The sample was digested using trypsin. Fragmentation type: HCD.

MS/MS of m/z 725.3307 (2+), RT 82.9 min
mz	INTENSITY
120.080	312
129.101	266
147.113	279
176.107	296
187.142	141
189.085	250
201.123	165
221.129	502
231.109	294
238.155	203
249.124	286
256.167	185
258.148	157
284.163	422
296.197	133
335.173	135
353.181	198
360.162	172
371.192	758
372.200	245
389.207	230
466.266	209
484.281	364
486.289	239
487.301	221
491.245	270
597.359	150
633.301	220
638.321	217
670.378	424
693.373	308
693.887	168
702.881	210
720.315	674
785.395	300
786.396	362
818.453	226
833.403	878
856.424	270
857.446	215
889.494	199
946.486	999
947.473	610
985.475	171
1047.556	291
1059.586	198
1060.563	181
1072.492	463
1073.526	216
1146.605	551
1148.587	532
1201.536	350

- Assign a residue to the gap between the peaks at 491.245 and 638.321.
  The gap equals 147.076 and corresponds to phenylalanine (F), which has a residue mass of 147.068.

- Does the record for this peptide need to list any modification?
  The answer is no.

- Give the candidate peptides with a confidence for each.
  #1 FTESEAFFNETK (99%)

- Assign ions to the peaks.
  120.080 = immonium F, 129.101 = y1-H2O, 147.113 = y1, 221.129 = a2, 231.109 = b2-H2O, 249.124 = b2, 360.162 = b3-H2O, 491.245 = y4, 638.321 = y5, 785.395 = y6, 856.424 = y7, 985.475 = y8, 1072.492 = y9, 1201.536 = y10
Likely co-fragmented peptide: STISIIISNNEEK, 2+, precursor 724.39. Ions: 389.207 = b4, 720.315 = y6, 833.403 = y7, 946.486 = y8, 1146.605 = y10